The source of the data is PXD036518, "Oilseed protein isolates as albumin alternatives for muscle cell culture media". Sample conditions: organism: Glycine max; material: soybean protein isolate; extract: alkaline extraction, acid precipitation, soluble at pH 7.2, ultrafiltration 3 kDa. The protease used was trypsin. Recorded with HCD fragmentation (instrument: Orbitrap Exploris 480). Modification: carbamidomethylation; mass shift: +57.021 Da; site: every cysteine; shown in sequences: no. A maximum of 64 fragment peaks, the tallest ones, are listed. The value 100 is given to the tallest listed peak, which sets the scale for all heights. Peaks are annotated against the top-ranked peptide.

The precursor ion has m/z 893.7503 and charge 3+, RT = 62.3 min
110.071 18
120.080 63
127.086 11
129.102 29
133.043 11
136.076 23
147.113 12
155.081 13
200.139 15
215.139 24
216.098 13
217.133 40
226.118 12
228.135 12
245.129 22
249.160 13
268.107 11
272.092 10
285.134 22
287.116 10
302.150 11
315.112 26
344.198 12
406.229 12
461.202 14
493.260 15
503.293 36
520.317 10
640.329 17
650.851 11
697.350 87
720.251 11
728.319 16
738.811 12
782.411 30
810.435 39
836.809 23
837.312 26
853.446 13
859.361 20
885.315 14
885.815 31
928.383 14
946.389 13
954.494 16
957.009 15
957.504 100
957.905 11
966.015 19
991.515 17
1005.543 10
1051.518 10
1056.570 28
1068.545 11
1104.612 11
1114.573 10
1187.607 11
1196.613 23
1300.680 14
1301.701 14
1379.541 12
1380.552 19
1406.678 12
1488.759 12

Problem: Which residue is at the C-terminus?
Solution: K (lysine).

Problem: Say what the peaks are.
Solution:
147.113 y1
406.229 y4
493.260 y5
640.329 y6
697.350 y7
810.435 y8
957.504 y9
1056.570 y10
1300.680 y12
650.851 y12^2
285.134 b2
728.319 b6
859.361 b7
946.389 b8
1379.541 b12
738.811 b13^2
129.102 y1-H2O
200.139 y2-H2O
928.383 b8-H2O
127.086 int GP-CO
155.081 int GP
217.133 int PF-CO
245.129 int PF
302.150 int GPF
344.198 int PFV
110.071 imm(H)
120.080 imm(F)
1380.552 b12 isotope

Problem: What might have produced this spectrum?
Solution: FHPM(ox)AQMSFNDGPFVFLGFSTSAK, 98%

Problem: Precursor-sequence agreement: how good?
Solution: The computed m/z is 893.7505; the error is therefore -0.3 ppm.

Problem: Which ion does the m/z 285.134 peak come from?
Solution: The ion b2 gives the peak at m/z 285.134; it corresponds to the first 2 residues (FH), charge 1+.

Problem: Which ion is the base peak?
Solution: The peak at m/z 957.504 is y9: the last 9 residues (FLGFSTSAK), charge 1+.